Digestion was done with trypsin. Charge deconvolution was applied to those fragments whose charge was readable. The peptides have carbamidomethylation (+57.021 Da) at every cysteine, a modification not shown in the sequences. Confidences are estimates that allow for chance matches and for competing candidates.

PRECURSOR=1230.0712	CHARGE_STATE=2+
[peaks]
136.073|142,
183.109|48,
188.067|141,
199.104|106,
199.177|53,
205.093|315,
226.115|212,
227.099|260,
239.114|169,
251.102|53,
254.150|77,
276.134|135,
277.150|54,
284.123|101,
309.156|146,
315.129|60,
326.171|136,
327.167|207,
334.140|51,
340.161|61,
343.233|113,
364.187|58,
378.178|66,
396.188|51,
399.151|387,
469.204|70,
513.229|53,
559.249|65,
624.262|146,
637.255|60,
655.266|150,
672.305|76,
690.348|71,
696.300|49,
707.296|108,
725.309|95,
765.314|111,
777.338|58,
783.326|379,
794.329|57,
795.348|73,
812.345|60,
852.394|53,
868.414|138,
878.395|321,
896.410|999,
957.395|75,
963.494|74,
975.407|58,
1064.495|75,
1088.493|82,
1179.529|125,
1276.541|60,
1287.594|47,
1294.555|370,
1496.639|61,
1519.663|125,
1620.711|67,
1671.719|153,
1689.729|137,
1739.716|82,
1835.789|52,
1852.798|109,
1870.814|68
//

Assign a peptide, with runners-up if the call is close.
1. THTEGEQLPADDPQTSYLISAW [firm]

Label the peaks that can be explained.
239.114 b2, 251.102 int(SY), 276.134 y2, 284.123 int(PAD), 309.156 int(PQT-H2O), 315.129 int(GEQ), 327.167 int(PQT), 340.161 b3, 364.187 int(SYL), 399.151 int(PADD), 469.204 b4, 624.262 int(PADDPQ), 637.255 b6-H2O, 655.266 b6, 690.348 int(PQTSYL), 696.300 b13^2+, 765.314 b7-H2O, 783.326 b7, 868.414 a8, 878.395 b8-H2O, 896.410 b8, 1064.495 b10, 1179.529 b11, 1276.541 b12-H2O, 1294.555 b12, 1519.663 b14, 1620.711 b15, 1689.729 b16-H2O, 1852.798 b17-H2O, 1870.814 b17

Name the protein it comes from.
Importin-5 (LOC118262844, A0A2H1V8C6, Spodoptera frugiperda), residues 597 to 618 (not unique: other genes encoding it, 1).

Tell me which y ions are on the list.
y2.

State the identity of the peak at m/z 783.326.
m/z 783.326 is labelled b7, which refers to the first 7 residues (THTEGEQ), charge 1+.